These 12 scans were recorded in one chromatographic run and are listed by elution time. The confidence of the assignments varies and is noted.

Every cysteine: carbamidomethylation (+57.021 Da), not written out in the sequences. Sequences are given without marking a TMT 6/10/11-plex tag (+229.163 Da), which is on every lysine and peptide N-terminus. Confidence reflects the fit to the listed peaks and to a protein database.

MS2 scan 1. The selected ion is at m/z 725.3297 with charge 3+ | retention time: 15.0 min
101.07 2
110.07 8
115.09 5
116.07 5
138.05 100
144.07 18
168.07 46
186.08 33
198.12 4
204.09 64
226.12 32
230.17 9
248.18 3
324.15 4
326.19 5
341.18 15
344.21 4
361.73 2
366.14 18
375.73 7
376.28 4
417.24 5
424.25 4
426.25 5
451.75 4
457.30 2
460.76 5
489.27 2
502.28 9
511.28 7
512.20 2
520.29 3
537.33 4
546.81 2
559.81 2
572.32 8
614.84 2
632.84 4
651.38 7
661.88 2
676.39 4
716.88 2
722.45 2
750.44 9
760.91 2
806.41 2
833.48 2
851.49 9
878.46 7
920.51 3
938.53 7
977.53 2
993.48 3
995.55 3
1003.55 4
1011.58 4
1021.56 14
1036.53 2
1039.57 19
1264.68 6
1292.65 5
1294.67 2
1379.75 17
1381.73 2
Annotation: -
Sequence: unknown

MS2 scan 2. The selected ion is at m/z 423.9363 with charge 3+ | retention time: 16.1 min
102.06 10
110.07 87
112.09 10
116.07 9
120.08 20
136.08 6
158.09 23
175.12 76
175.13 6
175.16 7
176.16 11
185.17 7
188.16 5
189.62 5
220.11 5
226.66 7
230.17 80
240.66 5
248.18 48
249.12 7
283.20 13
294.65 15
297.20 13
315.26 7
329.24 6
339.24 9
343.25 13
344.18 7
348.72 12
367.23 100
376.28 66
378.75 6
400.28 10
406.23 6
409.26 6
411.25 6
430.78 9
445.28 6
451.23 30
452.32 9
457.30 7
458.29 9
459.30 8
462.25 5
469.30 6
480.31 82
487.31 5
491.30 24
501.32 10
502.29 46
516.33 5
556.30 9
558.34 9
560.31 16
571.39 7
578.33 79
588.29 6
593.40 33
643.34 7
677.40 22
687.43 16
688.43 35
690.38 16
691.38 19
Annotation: 367.23 = b1; 110.07 = H immonium; 480.31 = b2; 230.17 = whole tag; 578.33 = y3; 376.28 = y1; 593.40 = b3; 491.30 = y2; 677.40 = y4; 297.20 = b3(2+); 452.32 = a2; 339.24 = a1; 240.66 = b2(2+)
Sequence: HLLVSDK
Match confidence: fairly high
Modifications: only the fixed ones | Formula: C52[13C]8H102N12[15N]2O15 | Precursor mass error: +1.0 ppm | Cleavages seen: 6 of 6 | Protein match: Carbohydrate sulfotransferase (CHST14, A0A8V0ZTL5) | Organism: Gallus gallus

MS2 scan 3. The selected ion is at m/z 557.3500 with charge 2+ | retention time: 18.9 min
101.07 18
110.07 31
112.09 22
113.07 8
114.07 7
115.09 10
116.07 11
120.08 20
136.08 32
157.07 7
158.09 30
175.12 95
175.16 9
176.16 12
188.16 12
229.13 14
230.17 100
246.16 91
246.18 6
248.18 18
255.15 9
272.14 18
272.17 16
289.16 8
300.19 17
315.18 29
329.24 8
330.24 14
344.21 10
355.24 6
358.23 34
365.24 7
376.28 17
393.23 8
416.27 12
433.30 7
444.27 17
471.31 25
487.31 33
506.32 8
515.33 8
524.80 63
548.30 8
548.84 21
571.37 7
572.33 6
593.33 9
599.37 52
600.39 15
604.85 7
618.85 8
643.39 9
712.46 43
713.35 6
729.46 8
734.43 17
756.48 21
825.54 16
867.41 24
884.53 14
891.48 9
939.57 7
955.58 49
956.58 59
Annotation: 230.17 = whole tag; 175.12 = y1; 599.37 = b3; 712.46 = b4; 358.23 = b1; 158.09 = y1-NH3; 471.31 = b2; 112.09 = R-NH3 immonium; 548.84 = precursor-NH3(2+); 272.14 = y2-NH3; 101.07 = Q immonium; 825.54 = b5; 330.24 = a1; 643.39 = y5; 515.33 = y4; 289.16 = y2; 355.24 = internal IQL
Sequence: QIQLINR
Match confidence: fairly high
Modifications: only the fixed ones | Formula: C46[13C]4H89N14[15N]O13 | Precursor mass error: -1.3 ppm | Cleavages seen: 6 of 6 | Protein match: Meiosis regulator and mRNA stability factor 1 (MARF1, E1BZ85) | Organism: Gallus gallus

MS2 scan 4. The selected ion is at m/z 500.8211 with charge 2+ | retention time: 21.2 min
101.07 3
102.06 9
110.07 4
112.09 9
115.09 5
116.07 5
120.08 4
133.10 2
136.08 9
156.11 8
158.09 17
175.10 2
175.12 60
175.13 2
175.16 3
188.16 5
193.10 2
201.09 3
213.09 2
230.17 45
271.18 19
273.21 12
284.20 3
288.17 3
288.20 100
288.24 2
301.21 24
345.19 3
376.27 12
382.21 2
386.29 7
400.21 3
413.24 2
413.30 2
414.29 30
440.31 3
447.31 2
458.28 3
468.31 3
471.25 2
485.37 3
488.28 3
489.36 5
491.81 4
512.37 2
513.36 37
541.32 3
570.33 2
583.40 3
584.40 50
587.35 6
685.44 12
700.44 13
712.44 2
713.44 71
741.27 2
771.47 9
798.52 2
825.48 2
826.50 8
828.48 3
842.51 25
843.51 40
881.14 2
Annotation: 288.20 = y2; 713.44 = b5; 175.12 = y1; 584.40 = b4; 230.17 = whole tag; 513.36 = b3; 414.29 = b2; 301.21 = b1; 271.18 = y2-NH3; 158.09 = y1-NH3; 700.44 = y6; 685.44 = a5; 273.21 = a1; 102.06 = E immonium; 112.09 = R-NH3 immonium; 386.29 = a2; 587.35 = y5; 491.81 = precursor-H2O(2+); 488.28 = y4; 485.37 = a3; 201.09 = internal AE; 284.20 = internal LVA; 400.21 = y3-NH3; 570.33 = y5-NH3; 471.25 = y4-NH3; 413.24 = internal LVAE
Sequence: ALVAELR
Match confidence: medium

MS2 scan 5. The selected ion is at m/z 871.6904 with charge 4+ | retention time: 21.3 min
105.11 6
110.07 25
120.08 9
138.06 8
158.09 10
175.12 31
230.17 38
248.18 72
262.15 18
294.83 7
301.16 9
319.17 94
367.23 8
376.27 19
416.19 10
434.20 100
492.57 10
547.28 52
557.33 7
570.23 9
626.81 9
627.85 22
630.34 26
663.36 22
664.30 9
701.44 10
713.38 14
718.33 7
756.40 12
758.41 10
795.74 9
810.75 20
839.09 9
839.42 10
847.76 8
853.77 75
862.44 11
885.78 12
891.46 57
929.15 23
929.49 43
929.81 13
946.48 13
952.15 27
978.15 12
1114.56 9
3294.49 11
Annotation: -
Sequence: no confident match

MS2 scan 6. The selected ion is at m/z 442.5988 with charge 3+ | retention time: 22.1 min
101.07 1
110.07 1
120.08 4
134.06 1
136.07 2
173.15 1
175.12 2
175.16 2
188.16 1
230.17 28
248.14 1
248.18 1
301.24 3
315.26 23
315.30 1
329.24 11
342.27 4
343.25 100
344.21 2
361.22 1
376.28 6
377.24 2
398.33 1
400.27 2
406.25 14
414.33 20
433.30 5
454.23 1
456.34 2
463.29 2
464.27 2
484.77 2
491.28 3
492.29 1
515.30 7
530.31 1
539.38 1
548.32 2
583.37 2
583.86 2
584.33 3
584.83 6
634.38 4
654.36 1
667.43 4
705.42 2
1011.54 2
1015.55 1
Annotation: -
Sequence: no reliable match

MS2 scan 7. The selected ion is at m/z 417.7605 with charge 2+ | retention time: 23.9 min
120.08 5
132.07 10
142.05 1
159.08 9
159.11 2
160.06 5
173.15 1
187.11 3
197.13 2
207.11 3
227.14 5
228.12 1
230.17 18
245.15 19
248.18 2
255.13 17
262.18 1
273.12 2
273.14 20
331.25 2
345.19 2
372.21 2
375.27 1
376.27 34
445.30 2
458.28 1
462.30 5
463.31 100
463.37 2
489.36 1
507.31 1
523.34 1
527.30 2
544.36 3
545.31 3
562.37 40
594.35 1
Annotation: -
Sequence: unknown

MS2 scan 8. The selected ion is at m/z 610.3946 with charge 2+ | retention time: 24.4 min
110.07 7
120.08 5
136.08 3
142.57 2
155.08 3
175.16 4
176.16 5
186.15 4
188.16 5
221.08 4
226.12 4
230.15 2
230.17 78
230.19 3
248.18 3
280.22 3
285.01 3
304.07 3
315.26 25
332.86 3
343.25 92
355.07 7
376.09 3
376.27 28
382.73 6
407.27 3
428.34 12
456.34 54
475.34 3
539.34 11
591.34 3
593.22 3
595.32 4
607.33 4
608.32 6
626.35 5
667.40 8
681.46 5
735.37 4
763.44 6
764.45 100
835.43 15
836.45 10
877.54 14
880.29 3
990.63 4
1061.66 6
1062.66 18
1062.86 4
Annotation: 764.45 = y5; 343.25 = b1; 230.17 = whole tag; 456.34 = b2; 376.27 = y1; 315.26 = a1; 877.54 = y6; 428.34 = a2; 539.34 = y2; 667.40 = y4; 382.73 = y5(2+); 681.46 = b5; 226.12 = internal PGA; 155.08 = internal PG; 136.08 = Y immonium
Sequence: LIPGAYK
Match confidence: low

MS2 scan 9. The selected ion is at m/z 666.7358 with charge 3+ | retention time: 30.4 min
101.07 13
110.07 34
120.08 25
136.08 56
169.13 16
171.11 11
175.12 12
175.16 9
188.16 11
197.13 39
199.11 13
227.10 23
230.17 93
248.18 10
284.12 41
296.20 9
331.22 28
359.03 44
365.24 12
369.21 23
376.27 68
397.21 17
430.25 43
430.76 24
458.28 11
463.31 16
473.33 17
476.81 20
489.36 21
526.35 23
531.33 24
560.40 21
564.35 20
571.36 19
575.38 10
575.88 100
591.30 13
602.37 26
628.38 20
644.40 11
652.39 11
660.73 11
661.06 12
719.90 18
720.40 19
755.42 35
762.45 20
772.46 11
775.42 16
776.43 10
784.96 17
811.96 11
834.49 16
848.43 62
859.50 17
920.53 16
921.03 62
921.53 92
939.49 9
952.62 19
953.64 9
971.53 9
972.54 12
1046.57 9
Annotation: -
Sequence: no reliable match

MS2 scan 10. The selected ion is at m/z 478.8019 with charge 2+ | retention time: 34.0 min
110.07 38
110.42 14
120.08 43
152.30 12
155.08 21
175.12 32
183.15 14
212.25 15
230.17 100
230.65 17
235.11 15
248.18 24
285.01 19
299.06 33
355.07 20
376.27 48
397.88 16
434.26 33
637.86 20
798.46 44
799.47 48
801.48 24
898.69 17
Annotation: -
Sequence: unassigned

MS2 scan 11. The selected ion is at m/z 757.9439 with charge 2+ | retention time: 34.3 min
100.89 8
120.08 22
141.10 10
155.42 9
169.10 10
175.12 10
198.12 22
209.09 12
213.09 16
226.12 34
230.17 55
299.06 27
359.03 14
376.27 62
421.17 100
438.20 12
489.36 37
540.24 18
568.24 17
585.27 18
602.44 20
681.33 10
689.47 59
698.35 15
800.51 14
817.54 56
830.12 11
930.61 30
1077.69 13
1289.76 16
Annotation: -
Sequence: not identified

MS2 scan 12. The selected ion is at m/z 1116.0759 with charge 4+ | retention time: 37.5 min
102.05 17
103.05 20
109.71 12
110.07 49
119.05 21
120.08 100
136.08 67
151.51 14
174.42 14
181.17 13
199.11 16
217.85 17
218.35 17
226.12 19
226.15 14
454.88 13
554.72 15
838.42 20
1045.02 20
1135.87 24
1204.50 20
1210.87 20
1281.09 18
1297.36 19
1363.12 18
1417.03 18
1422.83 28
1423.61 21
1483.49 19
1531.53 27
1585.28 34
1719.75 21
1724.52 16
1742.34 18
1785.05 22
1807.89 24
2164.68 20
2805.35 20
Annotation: -
Sequence: unidentified

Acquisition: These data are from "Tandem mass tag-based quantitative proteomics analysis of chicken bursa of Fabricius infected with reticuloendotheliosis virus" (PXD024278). The sample was taken from Gallus gallus. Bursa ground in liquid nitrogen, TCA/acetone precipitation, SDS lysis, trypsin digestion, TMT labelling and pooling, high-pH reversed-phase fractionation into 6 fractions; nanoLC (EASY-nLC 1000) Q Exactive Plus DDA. Sample details: strain: specific-pathogen-free chicken; material: bursa of Fabricius; fraction: 5. Proteins were cut into peptides with trypsin. Spectra were recorded on Q Exactive Plus using HCD fragmentation.